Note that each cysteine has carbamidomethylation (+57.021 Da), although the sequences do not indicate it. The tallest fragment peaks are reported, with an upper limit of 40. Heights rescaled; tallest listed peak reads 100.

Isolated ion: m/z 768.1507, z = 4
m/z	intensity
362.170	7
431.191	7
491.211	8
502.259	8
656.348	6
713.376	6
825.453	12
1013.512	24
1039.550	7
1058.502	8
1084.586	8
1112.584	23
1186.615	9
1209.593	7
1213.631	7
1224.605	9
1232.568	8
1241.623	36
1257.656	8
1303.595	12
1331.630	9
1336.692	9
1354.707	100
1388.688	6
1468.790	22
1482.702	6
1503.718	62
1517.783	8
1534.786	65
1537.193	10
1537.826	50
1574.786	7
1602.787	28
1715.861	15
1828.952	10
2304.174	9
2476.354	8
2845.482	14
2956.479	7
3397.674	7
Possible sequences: {"LSAPHLHQEVEFDVLPAFDVLGHGSINK": 0.90}
Elemental formula: C140H213N37O41
Explained intensity: 61%
Cleavages seen: 12 of 27
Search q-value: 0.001
Observed mass: 3068.574 Da
Interpreted peaks:
| m/z | ion |
|---|---|
| 825.453 | y(8) |
| 1039.550 | y(10) |
| 1186.615 | y(11) |
| 1257.656 | y(12) |
| 1354.707 | y(13) |
| 1828.952 | y(17) |
| 2956.479 | y(27) |
| 1013.512 | b(9) |
| 1112.584 | b(10) |
| 1241.623 | b(11) |
| 1388.688 | b(12) |
| 1503.718 | b(13) |
| 1602.787 | b(14) |
| 1715.861 | b(15) |
| 1336.692 | y(13)-H2O |
| 1224.605 | b(11)-NH3 |
| 1084.586 | a(10) |
| 1213.631 | a(11) |
| 1574.786 | a(14) |
| 362.170 | int(FDV) |
| 431.191 | int(PAFD) |
| 491.211 | int(VEFD) |

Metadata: Species of origin: Mus musculus. Sample conditions: treatment: proximity-dependent biotinylation of Lima1 interactors; extract: anti-biotin antibody enrichment of biotinylated peptides. Cleaved with trypsin. Recorded on timsTOF Pro. These are deconvoluted peaks, so an ion of higher charge, the precursor included, can appear at its 1+ m/z.